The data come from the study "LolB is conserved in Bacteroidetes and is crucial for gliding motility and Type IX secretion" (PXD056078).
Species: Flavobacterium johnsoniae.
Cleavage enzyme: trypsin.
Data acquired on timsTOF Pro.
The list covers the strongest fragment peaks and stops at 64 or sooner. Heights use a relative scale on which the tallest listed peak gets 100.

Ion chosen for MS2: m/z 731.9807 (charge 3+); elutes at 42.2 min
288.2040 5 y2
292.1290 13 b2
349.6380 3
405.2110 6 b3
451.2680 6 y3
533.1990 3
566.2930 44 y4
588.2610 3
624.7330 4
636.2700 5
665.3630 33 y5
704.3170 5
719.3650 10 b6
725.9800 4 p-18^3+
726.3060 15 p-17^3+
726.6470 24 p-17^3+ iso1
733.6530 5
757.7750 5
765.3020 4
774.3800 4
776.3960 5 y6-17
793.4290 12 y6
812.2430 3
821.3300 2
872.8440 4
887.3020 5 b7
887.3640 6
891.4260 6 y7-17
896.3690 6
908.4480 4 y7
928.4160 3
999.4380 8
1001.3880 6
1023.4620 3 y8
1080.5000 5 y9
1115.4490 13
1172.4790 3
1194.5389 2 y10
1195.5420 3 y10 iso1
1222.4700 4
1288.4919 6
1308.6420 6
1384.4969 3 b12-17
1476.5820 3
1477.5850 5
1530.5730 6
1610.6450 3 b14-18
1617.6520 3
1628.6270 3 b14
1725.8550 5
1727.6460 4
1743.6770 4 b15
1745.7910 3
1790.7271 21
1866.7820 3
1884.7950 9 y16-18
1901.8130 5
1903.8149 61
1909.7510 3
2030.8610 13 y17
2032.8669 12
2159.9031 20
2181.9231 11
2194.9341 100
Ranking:
- YQISNLDLNGDDQVDYLR with an iron(III) ion in place of three protons (+52.911 Da); the site is not settled [90%]
Neutral mass: 2192.920 Da